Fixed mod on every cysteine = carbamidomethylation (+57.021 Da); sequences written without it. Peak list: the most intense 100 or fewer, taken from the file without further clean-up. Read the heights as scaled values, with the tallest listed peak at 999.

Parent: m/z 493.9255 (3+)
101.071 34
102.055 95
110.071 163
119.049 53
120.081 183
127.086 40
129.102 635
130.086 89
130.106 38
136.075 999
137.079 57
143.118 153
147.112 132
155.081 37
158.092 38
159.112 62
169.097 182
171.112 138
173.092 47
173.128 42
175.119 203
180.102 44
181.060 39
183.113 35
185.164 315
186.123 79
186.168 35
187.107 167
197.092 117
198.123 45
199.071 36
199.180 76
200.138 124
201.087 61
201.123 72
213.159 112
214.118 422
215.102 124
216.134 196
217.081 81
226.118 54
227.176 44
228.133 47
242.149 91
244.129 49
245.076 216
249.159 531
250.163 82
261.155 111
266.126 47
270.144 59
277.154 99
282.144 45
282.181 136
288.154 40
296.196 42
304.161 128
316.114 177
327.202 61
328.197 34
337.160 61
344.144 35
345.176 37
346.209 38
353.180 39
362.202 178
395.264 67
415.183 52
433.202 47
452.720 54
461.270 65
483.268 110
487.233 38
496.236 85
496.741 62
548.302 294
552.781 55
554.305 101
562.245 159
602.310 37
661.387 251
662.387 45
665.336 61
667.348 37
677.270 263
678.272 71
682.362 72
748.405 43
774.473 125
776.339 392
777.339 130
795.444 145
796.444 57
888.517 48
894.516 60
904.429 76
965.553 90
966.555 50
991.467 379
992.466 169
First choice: YIVISKVDEEER
Est. probability: 0.90
Next best: none close
Modified residues: none
Elemental formula: C65H106N16O23
Calculated monoisotopic mass: 1478.7617 Da
Precursor error: -4.7 ppm
Intensity explained: 36%
Bond coverage: 10 of 11
From protein: Poly(A)-specific ribonuclease PARN (PARN, O95453)
Precursor neutral mass: 1478.755 Da
Peaks accounted for: y1 at 175.119 | y2 at 304.161 | y3 at 433.202 | y4 at 562.245 | y5 at 677.270 | y6 at 776.339 | y7 at 904.429 | y7^2 at 452.720 | y8 at 991.467 | y8^2 at 496.236 | y9^2 at 552.781 | y10^2 at 602.310 | b2 at 277.154 | y1-NH3 at 158.092 | y8-H2O^2 at 487.233 | a2 at 249.159 | internal VDE at 344.144 | imm(E) at 102.055 | imm(Y) at 136.075 | imm(Y) 13C at 137.079 | a2 13C at 250.163 | y8^2 13C at 496.741 | y5 13C at 678.272 | y6 13C at 777.339 | y8 13C at 992.466
Likely also present: VNIISVTNK (2+), giving y1 at 147.112 | b2 at 214.118 | y2 at 261.155 | b3 at 327.202 | y3 at 362.202 | y4 at 461.270 | y5 at 548.302 | y6 at 661.387 | y7 at 774.473 | y8 at 888.517

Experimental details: organism=Homo sapiens. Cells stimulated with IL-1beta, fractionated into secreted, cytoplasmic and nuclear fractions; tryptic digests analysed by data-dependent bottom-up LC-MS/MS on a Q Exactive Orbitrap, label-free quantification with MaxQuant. Sample details: strain: HUVEC (primary human umbilical vein endothelial cells); material: endothelial cells; treatment: interleukin 1-beta; extract: nuclear protein fraction; method: label-free DDA, Q Exactive. For digestion, trypsin was used. Peptides were fragmented with HCD.